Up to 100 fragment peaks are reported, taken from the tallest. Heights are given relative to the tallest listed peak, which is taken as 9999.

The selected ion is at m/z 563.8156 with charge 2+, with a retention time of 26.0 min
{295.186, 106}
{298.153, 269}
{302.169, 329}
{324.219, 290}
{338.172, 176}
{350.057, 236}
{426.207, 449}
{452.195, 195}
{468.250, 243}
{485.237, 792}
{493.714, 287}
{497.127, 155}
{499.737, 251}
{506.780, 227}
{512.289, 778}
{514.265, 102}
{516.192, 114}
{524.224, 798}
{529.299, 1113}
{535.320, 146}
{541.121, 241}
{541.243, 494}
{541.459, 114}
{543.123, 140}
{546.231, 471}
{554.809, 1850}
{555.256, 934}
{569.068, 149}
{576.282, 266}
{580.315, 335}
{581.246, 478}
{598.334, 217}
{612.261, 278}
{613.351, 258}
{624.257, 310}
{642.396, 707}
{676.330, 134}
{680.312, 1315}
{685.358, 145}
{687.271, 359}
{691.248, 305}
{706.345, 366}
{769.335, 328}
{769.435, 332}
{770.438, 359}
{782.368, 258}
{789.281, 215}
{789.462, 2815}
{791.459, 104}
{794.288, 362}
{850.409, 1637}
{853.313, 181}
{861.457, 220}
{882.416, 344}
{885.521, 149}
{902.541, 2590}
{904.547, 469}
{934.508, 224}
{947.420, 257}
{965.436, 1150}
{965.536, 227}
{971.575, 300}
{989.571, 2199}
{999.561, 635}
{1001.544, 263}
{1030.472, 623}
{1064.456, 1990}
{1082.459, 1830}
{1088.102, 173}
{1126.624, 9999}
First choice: HSIFIPSIGR
Confidence in the match: near certain
Formula: C52H83N15O13
Theoretical neutral mass: 1125.6295 Da
Protein match: DUF833-domain-containing protein (PDIGIT_LOCUS13624, A0A9W4UPB5)
Protein's organism: Periconia digitata
Precursor neutral mass: 1125.617 Da
Order taken from the database: P6-R10
Peak assignments:
| m/z | ion |
|---|---|
| 512.289 | y(5)-NH3 |
| 529.299 | y(5) |
| 554.809 | precursor-H2O(2+) |
| 580.315 | b(5)-H2O |
| 598.334 | b(5) |
| 642.396 | y(6) |
| 789.462 | y(7) |
| 885.521 | y(8)-NH3 |
| 902.541 | y(8) |
| 934.508 | b(9)-H2O |
| 971.575 | y(9)-H2O |
| 989.571 | y(9) |

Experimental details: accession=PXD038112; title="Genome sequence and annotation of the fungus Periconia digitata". The material is from Periconia digitata. Conditions of this sample: strain: Y3 (CNCM I-4278); material: mycelium. The sample was digested using trypsin. Mass spectrometer: timsTOF Pro.